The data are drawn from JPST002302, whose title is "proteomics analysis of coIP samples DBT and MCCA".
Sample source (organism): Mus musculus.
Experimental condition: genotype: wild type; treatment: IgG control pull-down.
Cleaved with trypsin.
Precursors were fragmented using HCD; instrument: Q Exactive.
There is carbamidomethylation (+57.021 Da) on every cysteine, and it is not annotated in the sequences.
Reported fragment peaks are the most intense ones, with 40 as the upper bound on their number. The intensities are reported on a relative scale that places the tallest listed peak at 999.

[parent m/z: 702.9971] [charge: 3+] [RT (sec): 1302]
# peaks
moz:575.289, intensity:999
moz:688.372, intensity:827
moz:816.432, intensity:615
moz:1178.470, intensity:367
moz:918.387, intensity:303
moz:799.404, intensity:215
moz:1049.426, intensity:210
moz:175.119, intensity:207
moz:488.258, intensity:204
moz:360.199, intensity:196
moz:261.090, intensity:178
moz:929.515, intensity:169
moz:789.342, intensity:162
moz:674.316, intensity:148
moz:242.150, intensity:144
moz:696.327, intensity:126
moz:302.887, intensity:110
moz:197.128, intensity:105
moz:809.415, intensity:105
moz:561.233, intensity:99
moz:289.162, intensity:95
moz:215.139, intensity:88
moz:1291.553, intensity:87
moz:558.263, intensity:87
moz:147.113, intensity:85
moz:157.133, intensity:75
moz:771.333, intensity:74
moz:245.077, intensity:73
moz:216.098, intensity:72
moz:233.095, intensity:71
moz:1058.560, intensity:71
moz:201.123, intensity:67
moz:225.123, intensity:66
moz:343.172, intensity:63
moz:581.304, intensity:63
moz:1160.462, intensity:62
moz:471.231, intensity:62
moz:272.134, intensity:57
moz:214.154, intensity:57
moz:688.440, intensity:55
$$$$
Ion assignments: y1 = 175.119; y2 = 289.162; y3 = 360.199; y4 = 488.258; y5 = 575.289; y6 = 688.372; y7 = 816.432; y8 = 929.515; y9 = 1058.560; b5 = 561.233; b6 = 674.316; b7 = 789.342; b8 = 918.387; b9 = 1049.426; b10 = 1178.470; b11 = 1291.553; y2-NH3 = 272.134; y3-NH3 = 343.172; y4-NH3 = 471.231; y5-NH3 = 558.263; y7-NH3 = 799.404; b7-H2O = 771.333; b10-H2O = 1160.462; internal LS = 201.123; internal IQ-CO = 214.154; internal SQ = 216.098; internal ME-CO = 233.095; internal IQ = 242.150; internal N(deam)E = 245.077; internal ME = 261.090
Likeliest peptide: KMEGDLN(deam)EMEIQLSQANR
Certainty: 0.99
Modified residues: deamidation on N7
Elemental formula: C85H143N25O33S2
Precursor error: -1.3 ppm
Share of listed intensity explained: 87%
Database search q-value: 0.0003
Measured neutral mass: 2105.969 Da